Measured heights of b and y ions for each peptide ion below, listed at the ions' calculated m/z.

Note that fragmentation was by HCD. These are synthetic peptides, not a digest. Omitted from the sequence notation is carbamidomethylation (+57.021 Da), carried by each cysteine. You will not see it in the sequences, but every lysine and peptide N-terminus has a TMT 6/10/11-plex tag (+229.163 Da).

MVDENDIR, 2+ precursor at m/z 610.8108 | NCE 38
#1 (175.119 18) "y1"
#2 (288.203 100) "y2"
#3 (361.211 11) "b1"
#4 (460.279 7) "b2"
#5 (517.273 2) "y4"
#6 (575.306 15) "b3"
#7 (646.315 7) "y5"
#8 (704.349 4) "b4"
#9 (761.342 1) "y6"
#10 (818.392 3) "b5"
#11 (860.411 2) "y7"
#12 (933.419 25) "b6"
#13 (1046.503 1) "b7"

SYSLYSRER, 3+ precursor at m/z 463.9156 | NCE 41
#1 (175.119 72) "y1"
#2 (230.635 2) "y3 2+"
#3 (274.151 5) "y4 2+"
#4 (304.162 16) "y2"
#5 (317.202 44) "b1"
#6 (355.683 5) "y5 2+"
#7 (412.225 6) "y6 2+"
#8 (455.741 8) "y7 2+"
#9 (460.263 4) "y3"
#10 (480.266 68) "b2"
#11 (537.272 15) "y8 2+"
#12 (543.793 4) "b7 2+"
#13 (547.295 7) "y4"
#14 (567.298 100) "b3"
#15 (608.314 7) "b8 2+"
#16 (680.382 20) "b4"
#17 (710.358 7) "y5"
#18 (823.442 3) "y6"
#19 (843.445 3) "b5"
#20 (910.474 5) "y7"
#21 (930.477 2) "b6"

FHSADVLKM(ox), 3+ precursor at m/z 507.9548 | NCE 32
#1 (166.053 5) "y1"
#2 (257.652 9) "b2 2+"
#3 (301.168 14) "b3 2+"
#4 (318.701 2) "y3 2+"
#5 (336.687 5) "b4 2+"
#6 (377.239 4) "b1"
#7 (394.200 100) "b5 2+"
#8 (443.735 13) "b6 2+"
#9 (500.277 2) "b7 2+"
#10 (514.298 12) "b2"
#11 (523.311 28) "y2"
#12 (601.330 4) "b3"
#13 (636.395 19) "y3"
#14 (672.367 3) "b4"
#15 (678.906 6) "b8 2+"
#16 (735.464 3) "y4"
#17 (787.394 26) "b5"
#18 (850.491 6) "y5"
#19 (886.462 7) "b6"
#20 (921.528 2) "y6"
#21 (999.546 1) "b7"

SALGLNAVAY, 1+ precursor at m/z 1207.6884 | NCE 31
#1 (317.202 13) "b1"
#2 (388.239 33) "b2"
#3 (501.323 41) "b3"
#4 (558.345 59) "b4"
#5 (671.429 45) "b5"
#6 (785.472 83) "b6"
#7 (856.509 100) "b7"
#8 (955.577 60) "b8"
#9 (1026.615 25) "b9"

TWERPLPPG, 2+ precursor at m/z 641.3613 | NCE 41
#1 (173.092 61) "y2"
#2 (270.145 100) "y3"
#3 (331.218 16) "b1"
#4 (401.724 17) "b4 2+"
#5 (450.250 8) "b5 2+"
#6 (480.282 4) "y5"
#7 (506.793 9) "b6 2+"
#8 (517.297 20) "b2"
#9 (555.319 7) "b7 2+"
#10 (636.383 11) "y6"
#11 (646.340 22) "b3"
#12 (765.425 5) "y7"
#13 (802.441 4) "b4"
#14 (899.494 3) "b5"
#15 (951.505 10) "y8"

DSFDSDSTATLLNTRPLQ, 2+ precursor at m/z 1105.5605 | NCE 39
#1 (147.076 26) "y1"
#2 (260.160 16) "y2"
#3 (345.197 100) "b1"
#4 (357.213 40) "y3"
#5 (432.229 45) "b2"
#6 (513.314 10) "y4"
#7 (579.298 22) "b3"
#8 (614.362 12) "y5"
#9 (694.325 94) "b4"
#10 (728.405 12) "y6"
#11 (781.357 9) "b5"
#12 (841.489 9) "y7"
#13 (896.383 55) "b6"
#14 (927.458 4) "b15 2+"
#15 (954.573 9) "y8"
#16 (983.416 15) "b7"
#17 (1032.526 3) "b17 2+"
#18 (1055.621 7) "y9"
#19 (1084.463 12) "b8"
#20 (1126.658 10) "y10"
#21 (1155.500 12) "b9"
#22 (1227.706 6) "y11"
#23 (1256.548 13) "b10"
#24 (1314.738 38) "y12"
#25 (1369.632 7) "b11"
#26 (1429.765 4) "y13"
#27 (1482.716 3) "b12"
#28 (1516.797 22) "y14"
#29 (1596.759 1) "b13"
#30 (1631.823 3) "y15"
#31 (1865.924 4) "y17"

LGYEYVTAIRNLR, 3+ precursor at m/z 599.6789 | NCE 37
#1 (175.119 65) "y1"
#2 (279.677 2) "y4 2+"
#3 (288.203 6) "y2"
#4 (336.219 3) "y5 2+"
#5 (343.254 18) "b1"
#6 (371.738 5) "y6 2+"
#7 (400.276 13) "b2"
#8 (402.246 15) "y3"
#9 (422.262 5) "y7 2+"
#10 (471.796 5) "y8 2+"
#11 (553.327 37) "y9 2+"
#12 (558.347 3) "y4"
#13 (563.339 29) "b3"
#14 (617.849 5) "y10 2+"
#15 (671.431 3) "y5"
#16 (692.382 100) "b4"
#17 (698.395 11) "b10 2+"
#18 (699.380 5) "y11 2+"
#19 (727.891 40) "y12 2+"
#20 (755.417 18) "b11 2+"
#21 (811.959 19) "b12 2+"
#22 (843.516 6) "y7"
#23 (855.445 53) "b5"
#24 (954.513 10) "b6"
#25 (1055.561 3) "b7"

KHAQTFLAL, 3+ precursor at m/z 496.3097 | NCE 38
#1 (132.102 29) "y1"
#2 (203.139 19) "y2"
#3 (294.218 1) "b1 2+"
#4 (362.747 12) "b2 2+"
#5 (398.266 19) "b3 2+"
#6 (462.295 52) "b4 2+"
#7 (463.292 3) "y4"
#8 (512.819 100) "b5 2+"
#9 (564.339 10) "y5"
#10 (586.353 81) "b6 2+"
#11 (587.428 1) "b1"
#12 (642.895 21) "b7 2+"
#13 (678.414 4) "b8 2+"
#14 (724.487 1) "b2"
#15 (795.524 1) "b3"

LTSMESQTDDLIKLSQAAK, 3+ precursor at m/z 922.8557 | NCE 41
#1 (343.254 100) "b1"
#2 (376.276 87) "y1"
#3 (444.302 58) "b2"
#4 (447.313 47) "y2"
#5 (518.350 49) "y3"
#6 (531.334 63) "b3"
#7 (602.395 37) "y7 2+"
#8 (646.409 17) "y4"
#9 (658.937 19) "y8 2+"
#10 (662.374 40) "b4"
#11 (715.479 46) "y9 2+"
#12 (733.441 85) "y5"
#13 (772.992 29) "y10 2+"
#14 (791.417 66) "b5"
#15 (846.525 56) "y6"
#16 (878.449 33) "b6"
#17 (961.021 24) "b13 2+"
#18 (1006.508 22) "b7"
#19 (1017.563 11) "b14 2+"
#20 (1203.782 16) "y7"
#21 (1222.582 18) "b9"
#22 (1337.609 37) "b10"
#23 (1450.693 13) "b11"

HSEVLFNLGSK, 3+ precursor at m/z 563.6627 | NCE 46
#1 (184.118 4) "b1 2+"
#2 (227.634 5) "b2 2+"
#3 (292.156 28) "b3 2+"
#4 (341.690 14) "b4 2+"
#5 (367.229 32) "b1"
#6 (376.276 24) "y1"
#7 (398.232 2) "b5 2+"
#8 (454.261 20) "b2"
#9 (463.308 22) "y2"
#10 (520.329 62) "y3"
#11 (583.304 100) "b3"
#12 (633.413 11) "y4"
#13 (682.372 57) "b4"
#14 (747.456 5) "y5"
#15 (795.456 20) "b5"
#16 (942.525 2) "b6"
#17 (1056.568 1) "b7"